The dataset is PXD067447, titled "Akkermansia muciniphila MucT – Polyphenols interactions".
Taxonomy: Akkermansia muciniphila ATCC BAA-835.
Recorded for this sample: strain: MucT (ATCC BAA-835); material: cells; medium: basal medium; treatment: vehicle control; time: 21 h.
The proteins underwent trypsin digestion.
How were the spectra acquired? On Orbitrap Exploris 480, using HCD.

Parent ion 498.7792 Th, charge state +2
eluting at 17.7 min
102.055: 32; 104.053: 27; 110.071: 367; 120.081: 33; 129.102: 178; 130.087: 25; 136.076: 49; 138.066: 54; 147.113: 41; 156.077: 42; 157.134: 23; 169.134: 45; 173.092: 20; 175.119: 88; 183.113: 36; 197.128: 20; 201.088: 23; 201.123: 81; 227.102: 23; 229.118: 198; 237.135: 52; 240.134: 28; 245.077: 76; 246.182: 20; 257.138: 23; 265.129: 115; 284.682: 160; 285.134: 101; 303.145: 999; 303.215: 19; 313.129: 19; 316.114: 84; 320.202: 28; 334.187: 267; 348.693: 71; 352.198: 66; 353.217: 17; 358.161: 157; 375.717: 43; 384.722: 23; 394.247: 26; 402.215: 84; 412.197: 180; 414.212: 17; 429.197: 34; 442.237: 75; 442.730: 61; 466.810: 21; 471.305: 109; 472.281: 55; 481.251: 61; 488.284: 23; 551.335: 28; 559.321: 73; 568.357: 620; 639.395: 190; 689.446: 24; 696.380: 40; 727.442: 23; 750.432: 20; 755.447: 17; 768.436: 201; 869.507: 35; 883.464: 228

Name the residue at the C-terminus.
Arginine, symbol R.

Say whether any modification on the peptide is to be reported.
The answer is no.

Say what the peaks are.
y5 at 568.357, y8 at 883.464, y7 at 768.436, b2 at 229.118, y6 at 639.395, y5(2+) at 284.682, b3 at 358.161, y4 at 471.305, y1 at 175.119, int. DEA at 316.114, a2 at 201.123, y8(2+) at 442.237, y7-H2O(2+) at 375.717, b4 at 429.197, imm(E) at 102.055, y6(2+) at 320.202, y5-NH3 at 551.335, int. PPAK at 394.247, y7(2+) at 384.722, y7-H2O at 750.432, y2 at 303.215

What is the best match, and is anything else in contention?
IDEAPPAKR
Confidence: firm, 99%

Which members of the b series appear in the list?
b2, b3 and b4.

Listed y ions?
y1, y2, y4, y5, y6, y7 and y8.